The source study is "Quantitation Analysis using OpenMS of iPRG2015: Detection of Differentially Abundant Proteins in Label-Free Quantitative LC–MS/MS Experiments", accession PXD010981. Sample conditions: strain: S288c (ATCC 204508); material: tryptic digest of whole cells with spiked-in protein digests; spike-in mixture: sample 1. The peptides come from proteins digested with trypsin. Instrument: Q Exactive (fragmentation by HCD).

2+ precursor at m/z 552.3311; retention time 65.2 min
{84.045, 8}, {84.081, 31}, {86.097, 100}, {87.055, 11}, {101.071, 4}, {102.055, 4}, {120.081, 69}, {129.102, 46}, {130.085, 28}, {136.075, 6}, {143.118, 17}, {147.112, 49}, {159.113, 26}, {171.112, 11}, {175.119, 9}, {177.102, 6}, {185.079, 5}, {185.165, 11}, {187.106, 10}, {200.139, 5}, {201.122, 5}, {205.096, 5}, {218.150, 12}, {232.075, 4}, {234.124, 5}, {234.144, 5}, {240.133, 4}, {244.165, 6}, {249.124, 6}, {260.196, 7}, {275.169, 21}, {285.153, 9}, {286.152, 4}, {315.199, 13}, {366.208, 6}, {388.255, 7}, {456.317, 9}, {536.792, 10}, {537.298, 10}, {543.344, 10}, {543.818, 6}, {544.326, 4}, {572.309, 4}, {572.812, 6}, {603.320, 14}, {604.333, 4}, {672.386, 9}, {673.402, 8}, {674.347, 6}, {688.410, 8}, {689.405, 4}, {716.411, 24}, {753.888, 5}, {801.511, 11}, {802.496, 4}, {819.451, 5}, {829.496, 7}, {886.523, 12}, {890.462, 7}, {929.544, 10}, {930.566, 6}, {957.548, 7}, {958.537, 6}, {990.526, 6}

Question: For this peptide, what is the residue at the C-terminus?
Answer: Lysine, K.

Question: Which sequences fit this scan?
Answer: REFIGLLGAK
Confidence: near certain, 99%

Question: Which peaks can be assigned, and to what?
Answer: 84.045 imm(E-H2O); 84.081 imm(K-NH3); 86.097 imm(L/I); 102.055 imm(E); 120.081 imm(F); 129.102 y1-H2O; 130.085 y1-NH3; 143.118 int IG-CO; 147.112 y1; 171.112 int IG; 200.139 y2-H2O; 201.122 y2-NH3; 218.150 y2; 275.169 y3; 286.152 b2; 388.255 y4; 543.818 p-NH3^2+; 603.320 b5; 688.410 a6; 716.411 b6; 829.496 b7; 886.523 b8; 929.544 y9-H2O; 957.548 b9

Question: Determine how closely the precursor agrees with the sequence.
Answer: We calculate m/z 552.3322, so the error is -2.0 ppm.

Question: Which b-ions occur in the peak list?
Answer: b2, b5, b6, b7, b8 and b9.

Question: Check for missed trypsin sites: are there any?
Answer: 1, namely after R1.